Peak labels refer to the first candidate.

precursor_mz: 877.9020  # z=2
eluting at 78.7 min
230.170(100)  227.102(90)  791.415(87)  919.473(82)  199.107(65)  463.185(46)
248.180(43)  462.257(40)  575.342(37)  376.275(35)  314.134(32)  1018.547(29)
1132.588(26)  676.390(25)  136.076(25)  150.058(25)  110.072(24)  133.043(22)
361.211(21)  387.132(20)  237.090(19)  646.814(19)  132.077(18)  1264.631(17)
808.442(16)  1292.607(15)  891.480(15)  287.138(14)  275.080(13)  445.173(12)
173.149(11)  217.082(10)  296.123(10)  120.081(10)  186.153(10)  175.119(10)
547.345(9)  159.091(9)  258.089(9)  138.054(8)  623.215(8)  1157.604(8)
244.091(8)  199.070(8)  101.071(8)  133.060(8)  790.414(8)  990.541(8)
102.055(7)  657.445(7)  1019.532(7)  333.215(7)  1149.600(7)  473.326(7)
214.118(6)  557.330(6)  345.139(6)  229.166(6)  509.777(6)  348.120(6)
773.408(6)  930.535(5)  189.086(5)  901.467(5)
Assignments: 230.170 cleaved tag, 791.415 b(5), 919.473 b(6), 463.185 y(4), 462.257 b(2), 575.342 b(3), 314.134 int. PES, 1018.547 b(7), 1132.588 b(8), 676.390 b(4), 150.058 y(1), 133.043 Imm-C(cam), 361.211 b(1), 387.132 int. C[Carbamidomethyl]PE, 237.090 y(2), 1292.607 b(9), 891.480 a(6), 445.173 y(4)-18, 296.123 int. PES-18, 547.345 a(3), 623.215 y(5), 101.071 Imm-Q, 990.541 a(7), 102.055 Imm-E, 333.215 a(1), 557.330 b(3)-18, 345.139 int. TDQ, 348.120 y(3)-18, 773.408 b(5)-18, 901.467 b(6)-18
Peptide candidates:
* [TMT6plex]-MTITDQVNC[Carbamidomethyl]PESM, 0.99
Modifications: a TMT 6/10/11-plex tag on the N-terminus and carbamidomethylation on C9
Elemental formula: C68[13C]4H120N17[15N]O26S3
Precursor error: +0.4 ppm
Protein: Apolipoprotein D (APOD, Q32KY0)
Location: 177-189
Organism: Bos taurus
Observed mass: 1753.789 Da
Residues the ladder does not order: P10-E11

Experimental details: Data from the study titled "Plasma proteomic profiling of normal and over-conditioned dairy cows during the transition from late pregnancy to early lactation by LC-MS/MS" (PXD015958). The sample is from Bos taurus. Recorded for this sample: strain: Holstein; material: blood plasma. The enzyme used for digestion was trypsin. The measurements were made on Q Exactive Plus.